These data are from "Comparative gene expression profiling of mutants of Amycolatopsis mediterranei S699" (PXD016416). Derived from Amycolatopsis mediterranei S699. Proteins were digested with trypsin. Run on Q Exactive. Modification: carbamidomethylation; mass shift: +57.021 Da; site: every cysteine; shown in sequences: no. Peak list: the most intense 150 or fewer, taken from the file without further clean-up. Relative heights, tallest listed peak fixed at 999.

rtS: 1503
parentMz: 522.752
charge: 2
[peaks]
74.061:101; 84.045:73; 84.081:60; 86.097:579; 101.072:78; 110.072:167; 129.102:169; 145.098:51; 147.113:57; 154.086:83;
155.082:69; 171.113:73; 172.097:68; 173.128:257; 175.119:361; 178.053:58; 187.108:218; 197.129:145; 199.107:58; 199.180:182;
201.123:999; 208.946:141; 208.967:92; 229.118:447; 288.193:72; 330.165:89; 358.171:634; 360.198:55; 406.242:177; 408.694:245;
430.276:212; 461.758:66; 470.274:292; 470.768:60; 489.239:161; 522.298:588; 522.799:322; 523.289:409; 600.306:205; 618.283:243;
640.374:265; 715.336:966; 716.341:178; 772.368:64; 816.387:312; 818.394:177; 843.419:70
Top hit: DITPEEQGR (0.99)
Mods: none
Molecular formula: C42H69N13O18
Monoisotopic mass: 1043.4884 Da
Explained intensity: 54%
Cleavages seen: 6 of 8
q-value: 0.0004
Protein: Uncharacterized protein (RAM_44975, A0A9R0P751)
Protein's organism: Amycolatopsis mediterranei
Observed mass: 1043.489 Da
Identified fragments:
- a2, 201.123
- y6, 715.336
- y6^2+, 358.171
- Imm-L/I, 86.097
- b2, 229.118
- y1, 175.119
- y7, 816.387
- y7^2+, 408.694
- y5, 618.283
- y6 iso1, 716.341
- y4, 489.239
- Imm-T, 74.061
- b3, 330.165
- Imm-Q, 101.072
- Imm-E-H2O, 84.045
- TP-CO internal, 171.113
- TP internal, 199.107
- y3, 360.198